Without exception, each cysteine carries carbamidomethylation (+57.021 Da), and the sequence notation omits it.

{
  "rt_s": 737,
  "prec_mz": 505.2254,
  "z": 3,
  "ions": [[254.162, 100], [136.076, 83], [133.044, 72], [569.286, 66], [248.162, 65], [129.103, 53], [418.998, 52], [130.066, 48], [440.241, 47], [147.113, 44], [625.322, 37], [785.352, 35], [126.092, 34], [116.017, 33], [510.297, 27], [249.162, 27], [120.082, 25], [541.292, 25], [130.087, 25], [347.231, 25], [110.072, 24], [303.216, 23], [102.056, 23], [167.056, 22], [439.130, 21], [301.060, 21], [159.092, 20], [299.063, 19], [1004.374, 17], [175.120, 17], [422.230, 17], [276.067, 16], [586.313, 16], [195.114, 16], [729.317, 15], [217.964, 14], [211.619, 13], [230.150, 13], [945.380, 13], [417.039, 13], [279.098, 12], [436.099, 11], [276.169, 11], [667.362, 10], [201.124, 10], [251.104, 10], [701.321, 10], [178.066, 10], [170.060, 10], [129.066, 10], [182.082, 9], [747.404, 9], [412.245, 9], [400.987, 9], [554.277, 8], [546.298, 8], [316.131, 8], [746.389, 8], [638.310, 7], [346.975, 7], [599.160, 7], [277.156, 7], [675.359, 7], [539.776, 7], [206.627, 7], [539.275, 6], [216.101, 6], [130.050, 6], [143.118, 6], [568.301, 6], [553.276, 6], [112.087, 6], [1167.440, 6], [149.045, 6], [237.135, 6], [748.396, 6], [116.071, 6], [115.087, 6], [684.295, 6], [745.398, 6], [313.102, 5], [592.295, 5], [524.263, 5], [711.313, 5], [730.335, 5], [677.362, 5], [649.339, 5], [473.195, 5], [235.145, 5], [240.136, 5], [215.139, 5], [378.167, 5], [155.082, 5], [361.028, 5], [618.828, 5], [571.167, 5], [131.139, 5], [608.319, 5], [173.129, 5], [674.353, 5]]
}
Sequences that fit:
1. RPWECCDYVTK, high, 99%
Molecular formula: C65H96N18O20S2 | Calculated monoisotopic mass: 1512.6490 Da | Precursor mass error: +3.6 ppm | Share of listed intensity explained: 61% | Bond coverage: 9 of 10 | Precursor neutral mass: 1512.654 Da
Interpreted peaks: {"254.162": "b2", "136.076": "imm. Y", "133.044": "imm. C(cam)", "569.286": "b4", "248.162": "y2", "129.103": "y1-18", "440.241": "b3", "147.113": "y1", "625.322": "y5", "785.352": "y6", "510.297": "y4", "249.162": "y2 M+1", "541.292": "a4", "130.087": "y1-17", "347.231": "y3", "102.056": "imm. E", "439.130": "internal-CDY", "159.092": "imm. W", "1004.374": "b7", "422.230": "b3-18", "276.067": "internal-CD", "729.317": "b5", "211.619": "b3-18^2", "230.150": "y2-18", "945.380": "y7", "279.098": "internal-DY", "436.099": "internal-CCD", "201.124": "internal-VT", "251.104": "internal-DY-28", "701.321": "a5", "412.245": "a3", "316.131": "internal-WE", "599.160": "internal-CCDY", "112.087": "imm. R-17", "1167.440": "b8", "237.135": "b2-17", "116.071": "y2-17^2", "711.313": "b5-18", "473.195": "y7^2", "378.167": "internal-DYV", "173.129": "internal-VT-28"}

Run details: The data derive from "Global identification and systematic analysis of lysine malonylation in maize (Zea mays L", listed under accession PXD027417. Sample source (organism): Zea mays. Experimental condition: strain: Qingnong-11; material: young leaves; time: four-leaf stage; setting: greenhouse, 25 °C; extract: anti-malonyllysine antibody enrichment of tryptic peptides. Proteins were proteolysed with trypsin. Measured on Q Exactive Plus (HCD).